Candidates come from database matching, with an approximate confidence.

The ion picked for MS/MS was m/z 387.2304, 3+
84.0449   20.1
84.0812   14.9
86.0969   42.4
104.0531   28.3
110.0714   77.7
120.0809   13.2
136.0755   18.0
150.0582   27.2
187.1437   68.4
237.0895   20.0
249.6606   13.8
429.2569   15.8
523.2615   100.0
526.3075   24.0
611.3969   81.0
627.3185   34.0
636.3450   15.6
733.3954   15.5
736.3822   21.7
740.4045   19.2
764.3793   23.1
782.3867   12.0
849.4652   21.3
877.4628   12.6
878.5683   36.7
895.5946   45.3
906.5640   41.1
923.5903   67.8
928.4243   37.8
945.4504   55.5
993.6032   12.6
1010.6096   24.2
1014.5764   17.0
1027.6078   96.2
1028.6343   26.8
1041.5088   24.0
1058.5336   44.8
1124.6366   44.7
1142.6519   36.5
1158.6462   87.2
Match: KRKLFIHSM
Assignment confidence: 0.85
Modified residues: none | Molecular formula: C53H90N16O11S | Precursor mass error: -0.2 ppm | Share of listed intensity explained: 29% | Bond coverage: 2 of 8 | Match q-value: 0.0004 | Neutral mass: 1158.669 Da
Marked peaks:
mz,ion
150.0582,y1+
237.0895,y2+
923.5903,b7+
1010.6096,b8+
906.5640,b7-NH3+
993.6032,b8-NH3+
895.5946,a7+
84.0812,Imm-K-NH3
86.0969,Imm-L/I
104.0531,Imm-M
110.0714,Imm-H
120.0809,Imm-F
Likely also present: GRKSPLSNRF [z=3] - b4+ 429.2569, y4+ 523.2615, b5+ 526.3075, y5+ 636.3450, y6+ 733.3954

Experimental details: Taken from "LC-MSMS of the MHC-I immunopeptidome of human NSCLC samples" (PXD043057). Sample organism: Homo sapiens. Sample details: material: lung tumor tissue; clinical group: non-small cell lung carcinoma; extract: MHC class I immunoprecipitation (W6/32), eluted peptides. Digestion enzyme: none used. The measurements were made on orbitrap.